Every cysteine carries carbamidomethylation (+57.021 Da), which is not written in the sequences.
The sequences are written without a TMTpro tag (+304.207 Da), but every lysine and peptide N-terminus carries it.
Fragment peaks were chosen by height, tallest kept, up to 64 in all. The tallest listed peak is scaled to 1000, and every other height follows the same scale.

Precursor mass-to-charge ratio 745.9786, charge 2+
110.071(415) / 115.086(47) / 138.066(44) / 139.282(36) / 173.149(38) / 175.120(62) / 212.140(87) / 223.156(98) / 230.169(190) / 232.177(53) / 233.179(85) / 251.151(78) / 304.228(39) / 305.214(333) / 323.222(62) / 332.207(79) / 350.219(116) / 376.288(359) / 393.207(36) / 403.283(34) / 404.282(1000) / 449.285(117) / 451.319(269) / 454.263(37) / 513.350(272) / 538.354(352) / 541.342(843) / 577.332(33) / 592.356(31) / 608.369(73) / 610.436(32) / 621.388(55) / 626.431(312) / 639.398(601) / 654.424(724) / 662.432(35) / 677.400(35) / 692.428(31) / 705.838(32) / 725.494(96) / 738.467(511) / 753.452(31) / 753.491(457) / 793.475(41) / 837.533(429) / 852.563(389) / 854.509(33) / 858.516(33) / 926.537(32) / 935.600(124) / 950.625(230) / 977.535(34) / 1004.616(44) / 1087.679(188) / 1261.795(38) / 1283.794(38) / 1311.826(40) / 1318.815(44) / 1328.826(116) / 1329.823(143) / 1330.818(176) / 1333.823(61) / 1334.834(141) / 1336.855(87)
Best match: VHIVVTSK
Est. probability: 99%
Modified residues: only the fixed ones
Calculated monoisotopic mass: 1489.9477 Da
Error: -3.4 ppm
Bonds covered: 7 of 7
Protein's organism: Homo sapiens
Precursor neutral mass: 1489.943 Da
Matched peaks:
110.07: imm. H
223.16: int HI-28
251.15: int HI
305.21: tag ion
350.22: int HIV
376.29: a1
404.28: b1
449.29: int HIVV
451.32: y1
513.35: a2
538.35: y2
541.34: b2
621.39: y3-18
626.43: a3
639.40: y3
654.42: b3
725.49: a4
738.47: y4
753.49: b4
837.53: y5
852.56: b5
935.60: b6-18
950.63: y6
1087.68: y7

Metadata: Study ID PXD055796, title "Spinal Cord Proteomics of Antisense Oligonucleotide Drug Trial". The biological material was derived from Homo sapiens. Proteins were proteolysed with trypsin. The peptide ions were fragmented by HCD; the mass spectrometer was Orbitrap Astral.